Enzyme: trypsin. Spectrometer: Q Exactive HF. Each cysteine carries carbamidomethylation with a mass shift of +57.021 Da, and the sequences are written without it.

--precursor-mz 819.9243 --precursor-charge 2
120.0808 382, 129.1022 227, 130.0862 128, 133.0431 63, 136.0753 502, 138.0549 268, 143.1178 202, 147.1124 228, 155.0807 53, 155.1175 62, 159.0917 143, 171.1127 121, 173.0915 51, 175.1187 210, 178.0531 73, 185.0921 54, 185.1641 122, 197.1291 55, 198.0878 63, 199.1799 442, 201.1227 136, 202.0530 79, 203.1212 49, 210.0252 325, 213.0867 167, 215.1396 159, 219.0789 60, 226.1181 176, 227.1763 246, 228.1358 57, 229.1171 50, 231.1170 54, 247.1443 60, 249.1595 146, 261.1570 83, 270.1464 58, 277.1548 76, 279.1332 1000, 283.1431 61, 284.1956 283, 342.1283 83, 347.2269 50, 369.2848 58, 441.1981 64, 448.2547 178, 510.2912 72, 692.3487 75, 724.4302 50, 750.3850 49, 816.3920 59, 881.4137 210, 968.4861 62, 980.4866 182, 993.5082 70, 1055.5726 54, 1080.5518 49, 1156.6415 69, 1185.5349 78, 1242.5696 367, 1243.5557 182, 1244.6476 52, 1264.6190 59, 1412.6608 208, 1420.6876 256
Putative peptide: LIGIGGCDETIYSLK 99%
Modifications: only the fixed ones
Elemental formula: C72H119N17O24S
Theoretical neutral mass: 1637.8335 Da
Precursor mass error: +0.4 ppm
Bond coverage: 9 of 14
Order taken from the database: G6-C7, D8-E9, T10-I11, S13-L14
What each peak is: 136.08 = imm Y, 199.18 = a(2), 1242.57 = y(11), 284.20 = b(3), 227.18 = b(2), 147.11 = y(1), 129.10 = y(1)-H2O, 1412.66 = y(13), 130.09 = y(1)-NH3, 1185.53 = y(10), 510.29 = y(4), 133.04 = imm C(cam), 968.49 = y(8), 724.43 = y(6), 347.23 = y(3)